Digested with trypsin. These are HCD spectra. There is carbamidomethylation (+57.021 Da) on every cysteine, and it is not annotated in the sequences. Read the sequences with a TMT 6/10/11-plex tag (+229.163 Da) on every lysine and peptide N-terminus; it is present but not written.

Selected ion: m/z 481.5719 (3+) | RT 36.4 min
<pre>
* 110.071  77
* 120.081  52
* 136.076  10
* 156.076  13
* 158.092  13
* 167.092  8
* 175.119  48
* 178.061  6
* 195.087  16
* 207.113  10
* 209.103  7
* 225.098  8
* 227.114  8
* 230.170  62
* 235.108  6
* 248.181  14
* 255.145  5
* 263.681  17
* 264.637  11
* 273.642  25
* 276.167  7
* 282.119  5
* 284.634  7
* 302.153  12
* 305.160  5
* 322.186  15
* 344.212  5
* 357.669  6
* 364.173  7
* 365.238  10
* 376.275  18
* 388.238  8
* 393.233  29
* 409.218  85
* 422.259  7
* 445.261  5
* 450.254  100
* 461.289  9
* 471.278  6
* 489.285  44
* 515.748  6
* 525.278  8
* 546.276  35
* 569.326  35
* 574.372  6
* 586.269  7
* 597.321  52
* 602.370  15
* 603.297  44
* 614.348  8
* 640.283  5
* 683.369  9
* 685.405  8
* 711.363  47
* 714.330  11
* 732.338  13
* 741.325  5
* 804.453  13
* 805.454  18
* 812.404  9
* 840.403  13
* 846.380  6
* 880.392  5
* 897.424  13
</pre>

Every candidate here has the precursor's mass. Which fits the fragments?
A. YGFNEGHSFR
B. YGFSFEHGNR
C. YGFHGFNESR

A. Counting the matched b and y ions gives 15 for A, 5 for B and 5 for C.

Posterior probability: 0.99
Matched peaks:
- y1, 175.12
- y2, 322.19
- y3, 409.22
- y4, 546.28
- y4²⁺, 273.64
- y5, 603.30
- y5²⁺, 302.15
- y6, 732.34
- y7, 846.38
- b1, 393.23
- b2, 450.25
- b3, 597.32
- b4, 711.36
- b5, 840.40
- b6, 897.42
- y1-NH3, 158.09
- y2-NH3, 305.16
- y4-H2O²⁺, 264.64
- y5-NH3, 586.27
- y6-H2O, 714.33
- y6-H2O²⁺, 357.67
- b6-NH3, 880.39
- a1, 365.24
- a2, 422.26
- a3, 569.33
- a4, 683.37
- internal GH-CO, 167.09
- internal GH, 195.09
- internal SF-CO, 207.11
- internal HS, 225.10
- internal SF, 235.11
- internal GHS, 282.12
- H immonium, 110.07
- F immonium, 120.08
- Y immonium, 136.08
- cleaved tag, 230.17